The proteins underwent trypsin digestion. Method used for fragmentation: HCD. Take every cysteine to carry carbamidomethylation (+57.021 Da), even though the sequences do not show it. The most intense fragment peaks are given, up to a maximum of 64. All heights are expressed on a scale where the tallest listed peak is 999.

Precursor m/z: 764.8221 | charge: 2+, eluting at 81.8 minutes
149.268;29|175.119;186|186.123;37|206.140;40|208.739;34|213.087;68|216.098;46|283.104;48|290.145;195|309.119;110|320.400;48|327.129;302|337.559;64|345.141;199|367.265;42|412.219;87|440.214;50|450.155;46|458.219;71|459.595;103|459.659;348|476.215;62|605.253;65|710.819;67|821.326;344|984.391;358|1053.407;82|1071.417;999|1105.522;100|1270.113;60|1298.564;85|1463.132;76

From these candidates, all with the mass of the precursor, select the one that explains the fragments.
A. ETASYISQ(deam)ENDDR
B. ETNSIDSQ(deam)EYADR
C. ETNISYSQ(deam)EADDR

Option C. Tally of matched b and y ions: 3 for A, 5 for B and 10 for C.

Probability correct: 99%
What each peak is:
y1: 175.119
y2: 290.145
y4: 476.215
y5: 605.253
y7: 821.326
y8: 984.391
y9: 1071.417
y11: 1298.564
b3: 345.141
b4: 458.219
y9-H2O: 1053.407
b2-H2O: 213.087
b3-H2O: 327.129
b4-H2O: 440.214
int. TN: 216.098